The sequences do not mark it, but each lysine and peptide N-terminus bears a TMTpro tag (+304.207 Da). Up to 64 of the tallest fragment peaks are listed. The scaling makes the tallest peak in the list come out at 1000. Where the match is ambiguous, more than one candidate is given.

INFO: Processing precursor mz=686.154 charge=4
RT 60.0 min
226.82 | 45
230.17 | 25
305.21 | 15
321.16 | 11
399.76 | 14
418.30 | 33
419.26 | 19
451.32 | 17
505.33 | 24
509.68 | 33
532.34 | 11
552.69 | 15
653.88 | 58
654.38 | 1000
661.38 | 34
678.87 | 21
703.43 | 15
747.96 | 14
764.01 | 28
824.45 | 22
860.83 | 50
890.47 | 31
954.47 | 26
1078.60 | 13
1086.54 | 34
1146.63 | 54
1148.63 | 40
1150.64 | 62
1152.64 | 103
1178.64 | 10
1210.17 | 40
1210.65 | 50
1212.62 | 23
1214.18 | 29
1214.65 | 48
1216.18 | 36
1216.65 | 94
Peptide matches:
1) NLEYFDEPNKKK - probable, 90%
Modifications: only the fixed ones
Calculated monoisotopic mass: 2740.5906 Da
Cleavages seen: 7 of 11
Source protein: Glycine--tRNA ligase (glyQS, Q6MNT9)
Residues: 287-298
Protein's organism: Bdellovibrio bacteriovorus
Order taken from the database: F5-D6, P8-K11
Interpreted peaks: 451.32 [y1]; 764.01 [y5²⁺]; 509.68 [y5³⁺]; 552.69 [y6³⁺]; 419.26 [b1]; 532.34 [b2]; 661.38 [b3]; 824.45 [b4]; 1086.54 [b6]; 305.21 [tag ion]

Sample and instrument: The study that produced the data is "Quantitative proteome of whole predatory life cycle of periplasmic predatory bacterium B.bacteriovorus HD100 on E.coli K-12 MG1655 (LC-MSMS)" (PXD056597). The sample material stems from Bdellovibrio bacteriovorus HD100. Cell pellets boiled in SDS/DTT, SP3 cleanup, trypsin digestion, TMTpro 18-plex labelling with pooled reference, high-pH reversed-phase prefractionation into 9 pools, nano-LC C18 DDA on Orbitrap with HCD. Conditions of this sample: strain: HD100 and K-12 MG1655; material: cell pellet; genotype: wild type; medium: Ca/HEPES buffer. Digest: trypsin. Spectra were acquired on Orbitrap Fusion Lumos.